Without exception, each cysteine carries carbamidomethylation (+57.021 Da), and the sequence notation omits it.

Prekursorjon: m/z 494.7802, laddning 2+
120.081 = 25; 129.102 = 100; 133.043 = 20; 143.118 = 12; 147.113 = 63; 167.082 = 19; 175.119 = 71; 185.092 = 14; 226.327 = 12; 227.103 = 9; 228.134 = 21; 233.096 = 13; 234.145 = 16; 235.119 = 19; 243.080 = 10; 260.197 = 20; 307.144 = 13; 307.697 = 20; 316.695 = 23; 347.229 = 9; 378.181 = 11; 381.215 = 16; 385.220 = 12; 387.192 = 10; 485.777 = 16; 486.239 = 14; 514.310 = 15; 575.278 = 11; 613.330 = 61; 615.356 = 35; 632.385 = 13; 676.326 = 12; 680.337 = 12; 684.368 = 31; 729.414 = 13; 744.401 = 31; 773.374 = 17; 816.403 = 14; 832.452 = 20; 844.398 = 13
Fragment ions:
175.12: y1
632.39: y5
316.70: y5++
381.22: y6++
228.13: b3
514.31: y4-NH3
615.36: y5-NH3
744.40: y6-NH3
485.78: prec-H2O++
Call: GGLETSLRR (confidence 90%)
Mods: none
Elemental formula: C40H73N15O14
Theoretical neutral mass: 987.5461 Da
Precursor error: -0.3 ppm
Backbone bonds with an ion: 3 of 8
Measured neutral mass: 987.546 Da
Stretches of unproven order: G1-L3, T5-R8

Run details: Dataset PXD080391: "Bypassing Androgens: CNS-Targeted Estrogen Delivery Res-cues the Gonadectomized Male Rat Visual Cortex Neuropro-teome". The sample is from Rattus norvegicus. Conditions of this sample: strain: Brown Norway; material: visual cortex; treatment: orchiectomy. The proteins had been digested by trypsin. Mass spectrometer used: Orbitrap Exploris 480.